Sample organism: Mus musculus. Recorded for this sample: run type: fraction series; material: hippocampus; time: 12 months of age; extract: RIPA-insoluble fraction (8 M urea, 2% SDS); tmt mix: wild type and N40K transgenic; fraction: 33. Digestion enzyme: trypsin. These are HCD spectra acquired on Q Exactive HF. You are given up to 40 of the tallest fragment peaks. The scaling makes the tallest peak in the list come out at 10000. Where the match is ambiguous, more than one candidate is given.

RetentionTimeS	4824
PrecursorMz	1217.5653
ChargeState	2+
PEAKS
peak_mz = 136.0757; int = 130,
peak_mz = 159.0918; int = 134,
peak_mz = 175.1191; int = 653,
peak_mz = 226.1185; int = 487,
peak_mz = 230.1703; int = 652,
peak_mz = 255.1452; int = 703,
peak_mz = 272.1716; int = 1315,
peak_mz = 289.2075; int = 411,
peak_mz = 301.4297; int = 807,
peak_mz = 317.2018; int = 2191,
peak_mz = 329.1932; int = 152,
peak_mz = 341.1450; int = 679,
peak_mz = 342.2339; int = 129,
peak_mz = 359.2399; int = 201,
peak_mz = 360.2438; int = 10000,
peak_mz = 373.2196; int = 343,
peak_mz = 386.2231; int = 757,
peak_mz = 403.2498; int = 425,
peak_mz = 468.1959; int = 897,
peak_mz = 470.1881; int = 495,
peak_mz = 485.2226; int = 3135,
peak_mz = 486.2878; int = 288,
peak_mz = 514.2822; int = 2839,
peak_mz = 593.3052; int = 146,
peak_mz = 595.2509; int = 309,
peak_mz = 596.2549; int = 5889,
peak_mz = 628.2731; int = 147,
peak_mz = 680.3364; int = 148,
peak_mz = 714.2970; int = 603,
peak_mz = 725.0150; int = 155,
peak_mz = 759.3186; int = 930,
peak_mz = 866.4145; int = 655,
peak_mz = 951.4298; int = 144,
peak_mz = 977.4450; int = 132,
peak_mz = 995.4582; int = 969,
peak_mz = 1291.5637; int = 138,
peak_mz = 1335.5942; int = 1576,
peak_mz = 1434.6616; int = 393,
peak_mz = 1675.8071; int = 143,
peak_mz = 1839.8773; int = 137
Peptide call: [+229.1629]-SC[+47.9847]QYLQVPQDEWSGYTPR - 90%
Molecular formula: C103[13C]4H157N26[15N]O36S
Mass error: +2.1 ppm
Explained intensity: 50%
Backbone bonds with an ion: 13 of 17
Organism: Mus musculus
Order not fixed by the main ion series: L5-Q6, P8-D10, G14-Y15
Assignments:
136.0757 → Imm-Y
159.0918 → Imm-W
175.1191 → y_1+
226.1185 → int(PQ)
230.1703 → whole tag
255.1452 → y_2-NH3+
272.1716 → y_2+
289.2075 → a_1+
317.2018 → b_1+
341.1450 → int(PQD)
373.2196 → y_3+
468.1959 → b_2+
470.1881 → int(PQDE)
593.3052 → y_5+
596.2549 → b_3+
680.3364 → y_6+
759.3186 → b_4+
866.4145 → y_7+
977.4450 → y_8-H2O+
995.4582 → y_8+
1335.5942 → y_11+
1434.6616 → y_12+
1675.8071 → y_14+